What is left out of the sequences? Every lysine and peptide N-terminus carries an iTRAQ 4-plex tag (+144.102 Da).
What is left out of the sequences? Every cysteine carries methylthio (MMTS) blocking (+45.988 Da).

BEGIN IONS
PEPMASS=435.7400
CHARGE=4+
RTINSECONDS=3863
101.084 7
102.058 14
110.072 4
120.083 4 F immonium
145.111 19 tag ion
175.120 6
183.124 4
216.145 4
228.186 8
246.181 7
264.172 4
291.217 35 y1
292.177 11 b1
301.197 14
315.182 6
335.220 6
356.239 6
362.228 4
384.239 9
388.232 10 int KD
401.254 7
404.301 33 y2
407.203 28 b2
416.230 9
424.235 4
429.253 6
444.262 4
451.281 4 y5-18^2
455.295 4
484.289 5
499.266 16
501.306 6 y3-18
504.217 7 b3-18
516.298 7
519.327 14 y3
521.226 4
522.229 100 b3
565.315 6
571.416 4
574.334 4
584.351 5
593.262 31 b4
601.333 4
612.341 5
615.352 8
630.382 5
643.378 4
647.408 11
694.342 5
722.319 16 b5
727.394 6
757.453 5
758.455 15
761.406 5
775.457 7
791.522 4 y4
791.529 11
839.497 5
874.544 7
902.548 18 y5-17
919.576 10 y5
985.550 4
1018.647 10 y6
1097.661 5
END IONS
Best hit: FDDAEVQKDLK
Conf.: 0.99
PTMs: only the fixed ones | Elemental formula: C69[13C]9H126N17[15N]3O24 | Cleavages seen: 10 of 10 | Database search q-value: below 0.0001 | Taxon: Acidithiobacillus ferrooxidans | Precursor neutral mass: 1738.931 Da | Residues whose order the peaks leave open: none

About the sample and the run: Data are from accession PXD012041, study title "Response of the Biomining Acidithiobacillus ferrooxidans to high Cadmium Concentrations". Organism of origin: Acidithiobacillus ferrooxidans ATCC 53993. Conditions of this sample: strain: ATCC 53993; material: cells; itraq mix: control (114), adapted to 100 mM CdSO4 (115), 60 min shock in 75 mM CdSO4 (116). Digestion: trypsin. MS/MS acquired on TripleTOF 5600.